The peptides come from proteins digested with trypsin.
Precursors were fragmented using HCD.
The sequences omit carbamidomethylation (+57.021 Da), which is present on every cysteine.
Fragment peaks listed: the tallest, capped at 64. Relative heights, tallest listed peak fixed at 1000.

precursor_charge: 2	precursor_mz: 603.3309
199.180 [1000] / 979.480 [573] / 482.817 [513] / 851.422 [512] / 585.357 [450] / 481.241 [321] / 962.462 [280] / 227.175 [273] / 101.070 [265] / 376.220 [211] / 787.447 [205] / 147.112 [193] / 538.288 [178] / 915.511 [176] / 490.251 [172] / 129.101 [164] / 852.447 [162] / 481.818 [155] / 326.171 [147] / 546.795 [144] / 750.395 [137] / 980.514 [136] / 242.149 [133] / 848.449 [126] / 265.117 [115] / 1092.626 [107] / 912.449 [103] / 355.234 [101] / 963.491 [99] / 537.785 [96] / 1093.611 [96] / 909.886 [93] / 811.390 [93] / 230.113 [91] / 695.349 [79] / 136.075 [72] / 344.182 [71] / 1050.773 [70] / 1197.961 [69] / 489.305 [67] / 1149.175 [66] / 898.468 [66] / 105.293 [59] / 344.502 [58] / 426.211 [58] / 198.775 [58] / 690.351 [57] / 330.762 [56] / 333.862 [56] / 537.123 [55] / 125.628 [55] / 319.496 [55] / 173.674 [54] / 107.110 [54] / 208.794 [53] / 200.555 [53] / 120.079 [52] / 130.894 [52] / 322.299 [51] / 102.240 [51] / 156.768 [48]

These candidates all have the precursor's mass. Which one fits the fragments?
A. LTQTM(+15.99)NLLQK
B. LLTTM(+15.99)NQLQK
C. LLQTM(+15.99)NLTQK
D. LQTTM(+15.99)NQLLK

C: LLQTM(+15.99)NLTQK. The counts of b and y ions that match are 2 for A, 6 for B, 11 for C and 3 for D.

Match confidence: near certain, 99%
Fragment ions: 199.18 -> a2, 979.48 -> y8, 851.42 -> y7, 481.24 -> y8-H2O^2, 962.46 -> y8-NH3, 227.18 -> b2, 101.07 -> Q immonium, 376.22 -> y3, 147.11 -> y1, 490.25 -> y8^2, 129.10 -> y1-H2O, 546.80 -> y9^2, 750.40 -> y6, 242.15 -> int. LQ, 355.23 -> b3, 537.79 -> y9-H2O^2, 230.11 -> int. QT, 489.31 -> y4, 426.21 -> y7^2